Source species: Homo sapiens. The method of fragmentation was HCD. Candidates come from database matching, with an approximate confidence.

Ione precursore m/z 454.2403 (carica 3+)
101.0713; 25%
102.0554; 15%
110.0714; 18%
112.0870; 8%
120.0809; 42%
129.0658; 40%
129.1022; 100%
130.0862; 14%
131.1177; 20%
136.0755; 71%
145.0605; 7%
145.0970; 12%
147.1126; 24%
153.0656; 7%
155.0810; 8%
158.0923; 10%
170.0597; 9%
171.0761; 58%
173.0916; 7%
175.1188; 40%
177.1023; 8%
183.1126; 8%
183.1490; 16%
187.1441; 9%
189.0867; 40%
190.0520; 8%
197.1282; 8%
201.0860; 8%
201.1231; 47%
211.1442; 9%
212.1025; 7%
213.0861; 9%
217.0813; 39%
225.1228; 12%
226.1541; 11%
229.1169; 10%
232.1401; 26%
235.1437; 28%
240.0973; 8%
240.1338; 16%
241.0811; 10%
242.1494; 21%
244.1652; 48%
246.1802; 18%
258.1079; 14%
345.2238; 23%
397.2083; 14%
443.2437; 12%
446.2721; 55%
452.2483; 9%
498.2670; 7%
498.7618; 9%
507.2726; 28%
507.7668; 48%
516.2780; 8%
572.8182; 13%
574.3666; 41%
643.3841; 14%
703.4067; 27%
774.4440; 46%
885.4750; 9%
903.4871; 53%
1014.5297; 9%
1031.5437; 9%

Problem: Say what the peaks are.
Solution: 175.1188 -> y1 +R, 232.1401 -> y2 +G, 345.2238 -> y3 +I, 446.2721 -> y4 +T, 574.3666 -> y5 +K, 703.4067 -> y6 +E, 774.4440 -> y7 +A, 903.4871 -> y8 +E, 452.2483 -> y8++, 1031.5437 -> y9 +Q, 516.2780 -> y9++, 572.8182 -> y10++ +L, 217.0813 -> b2 +TD, 158.0923 -> y1-NH3, 885.4750 -> y8-H2O, 443.2437 -> y8-H2O++, 507.2726 -> y9-H2O++, 507.7668 -> y9-NH3++, 189.0867 -> a2, 101.0713 -> immonium Q, 102.0554 -> immonium E, 112.0870 -> immonium R-NH3

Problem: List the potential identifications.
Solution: TDLQEAEKTIGR, high

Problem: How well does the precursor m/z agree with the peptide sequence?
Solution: The error is -0.2 ppm relative to the theoretical m/z of 454.2404.

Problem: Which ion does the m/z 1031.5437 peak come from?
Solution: The identity of the m/z 1031.5437 peak is y9: the last 9 residues (QEAEKTIGR), charge 1+.